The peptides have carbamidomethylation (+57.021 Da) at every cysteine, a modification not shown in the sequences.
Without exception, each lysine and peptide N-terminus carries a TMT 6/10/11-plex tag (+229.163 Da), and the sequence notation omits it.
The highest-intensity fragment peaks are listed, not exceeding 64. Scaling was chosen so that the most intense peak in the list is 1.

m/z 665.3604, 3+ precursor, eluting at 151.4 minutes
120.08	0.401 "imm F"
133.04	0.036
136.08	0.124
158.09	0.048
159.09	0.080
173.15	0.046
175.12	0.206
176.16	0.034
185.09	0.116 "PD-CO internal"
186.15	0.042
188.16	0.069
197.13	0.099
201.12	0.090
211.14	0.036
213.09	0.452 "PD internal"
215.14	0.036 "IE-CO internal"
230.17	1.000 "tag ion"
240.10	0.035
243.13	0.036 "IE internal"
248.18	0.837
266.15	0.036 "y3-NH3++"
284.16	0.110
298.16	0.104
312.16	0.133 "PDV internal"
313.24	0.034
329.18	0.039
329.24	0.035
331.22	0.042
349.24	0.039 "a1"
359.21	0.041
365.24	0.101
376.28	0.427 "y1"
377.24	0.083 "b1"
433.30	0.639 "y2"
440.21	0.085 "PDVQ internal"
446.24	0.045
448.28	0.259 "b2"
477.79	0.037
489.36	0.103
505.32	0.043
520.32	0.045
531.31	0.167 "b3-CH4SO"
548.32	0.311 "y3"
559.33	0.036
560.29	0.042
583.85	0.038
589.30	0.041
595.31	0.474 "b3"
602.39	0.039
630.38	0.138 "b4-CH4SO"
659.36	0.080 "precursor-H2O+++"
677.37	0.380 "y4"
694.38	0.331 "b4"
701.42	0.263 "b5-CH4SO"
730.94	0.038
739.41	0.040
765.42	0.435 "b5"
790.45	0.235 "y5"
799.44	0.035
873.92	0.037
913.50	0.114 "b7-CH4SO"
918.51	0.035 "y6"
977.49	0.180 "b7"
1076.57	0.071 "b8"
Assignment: FAM(ox)VAPDVQIEDGK
Estimated probability: 99%
Alternatives: n/a
Modifications: oxidation on M3; Formula: C83[13C]8H146N18[15N]2O27S; Mass error: -0.1 ppm; Matched intensity: 71%; Protein: SUMO-activating enzyme subunit 2 (UBA2, Q9UBT2); Taxon: Homo sapiens; Measured neutral mass: 1993.059 Da; Order not shown by the fragments: P6-D7

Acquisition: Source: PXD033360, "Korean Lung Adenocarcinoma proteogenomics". The sample was obtained from Homo sapiens. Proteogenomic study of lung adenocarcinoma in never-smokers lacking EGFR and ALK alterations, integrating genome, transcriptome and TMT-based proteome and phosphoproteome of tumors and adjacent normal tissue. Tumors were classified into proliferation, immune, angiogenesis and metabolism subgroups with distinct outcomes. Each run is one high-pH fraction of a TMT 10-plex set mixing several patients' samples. Experimental condition: material: lung tissue; clinical group: never-smoker lung adenocarcinoma without EGFR or ALK alteration; extract: tryptic peptides, high-pH reversed-phase fraction, global proteome; fraction: 22. Digestion protease: trypsin. Instrument: Q Exactive, HCD.